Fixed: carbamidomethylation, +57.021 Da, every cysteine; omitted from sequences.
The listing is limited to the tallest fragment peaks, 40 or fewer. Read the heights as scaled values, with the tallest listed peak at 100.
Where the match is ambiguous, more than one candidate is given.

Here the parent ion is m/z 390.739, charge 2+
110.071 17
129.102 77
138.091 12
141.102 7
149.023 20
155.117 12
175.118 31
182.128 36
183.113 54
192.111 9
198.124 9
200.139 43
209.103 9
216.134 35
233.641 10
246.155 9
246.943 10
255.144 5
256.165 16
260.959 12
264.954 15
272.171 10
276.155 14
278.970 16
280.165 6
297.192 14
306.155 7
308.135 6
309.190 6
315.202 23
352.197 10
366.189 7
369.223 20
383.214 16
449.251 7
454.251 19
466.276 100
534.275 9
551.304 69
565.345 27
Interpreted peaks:
175.118,y1 +R
272.171,y2 +P
369.223,y3 +P
466.276,y4 +P
233.641,y4(2+)
565.345,y5 +V
216.134,b2 +SK
315.202,b3 +V
255.144,y2-NH3
352.197,y3-NH3
449.251,y4-NH3
198.124,b2-H2O
297.192,b3-H2O
246.155,b5-H2O(2+)
Candidates:
#1 SKVPPPR: confident
Modified residues: none | Explained intensity: 37% | Protein match: Complement C2 (C2, P06681) | Residues: 720-726 | Organism: Homo sapiens | Neutral mass: 779.463 Da

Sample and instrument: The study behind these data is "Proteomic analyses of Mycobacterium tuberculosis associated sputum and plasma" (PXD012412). Species listed for the study: Mycobacterium tuberculosis and Homo sapiens. Sample conditions: material: blood plasma; extract: FASP tryptic digest. The proteins were cleaved with trypsin. Which instrument and fragmentation? Q Exactive and HCD.